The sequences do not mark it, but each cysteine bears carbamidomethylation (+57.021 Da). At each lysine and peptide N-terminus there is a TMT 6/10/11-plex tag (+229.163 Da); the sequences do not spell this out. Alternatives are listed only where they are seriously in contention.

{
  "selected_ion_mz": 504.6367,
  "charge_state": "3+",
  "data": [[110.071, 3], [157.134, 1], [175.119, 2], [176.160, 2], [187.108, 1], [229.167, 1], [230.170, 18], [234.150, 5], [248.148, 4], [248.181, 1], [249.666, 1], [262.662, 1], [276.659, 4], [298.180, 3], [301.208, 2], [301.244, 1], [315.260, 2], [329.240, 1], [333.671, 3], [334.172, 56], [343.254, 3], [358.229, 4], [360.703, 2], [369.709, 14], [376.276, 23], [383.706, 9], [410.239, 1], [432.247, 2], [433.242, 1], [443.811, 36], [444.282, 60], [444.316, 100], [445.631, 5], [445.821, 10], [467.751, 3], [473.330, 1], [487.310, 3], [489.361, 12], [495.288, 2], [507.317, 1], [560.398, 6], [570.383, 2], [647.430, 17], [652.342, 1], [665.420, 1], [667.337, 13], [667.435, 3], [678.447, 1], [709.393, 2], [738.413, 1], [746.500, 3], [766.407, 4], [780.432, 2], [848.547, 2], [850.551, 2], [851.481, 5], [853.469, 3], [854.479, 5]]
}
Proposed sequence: QHGDVVSAIK
Estimated probability: 99%
Chemical formula: C61[13C]8H116N16[15N]2O19; Mass error: +0.6 ppm; Matched intensity: 38%; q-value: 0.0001; Residues whose order the peaks leave open: none
Marked peaks:
b4 2+	334.172
y1	376.276
cleaved tag	230.170
y4	647.430
b4	667.337
y2	489.361
b5 2+	383.706
y3	560.398
b2 2+	248.148
b1	358.229
b3 2+	276.659
b5	766.407
y5	746.500
immonium H	110.071
b7-H2O 2+	467.751
b2	495.288
a5	738.413
b6 2+	433.242

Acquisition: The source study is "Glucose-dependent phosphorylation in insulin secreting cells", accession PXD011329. The analysed material came from Rattus norvegicus. Sample details: strain: INS-1E; material: cell lysate; medium: Krebs-Ringer bicarbonate HEPES buffer; multiplexed conditions: high glucose 16.7 mM and low glucose 2.5 mM at 5, 30 and 60 min. Digestion of the proteins employed trypsin. What were the spectra measured on? LTQ Orbitrap Elite.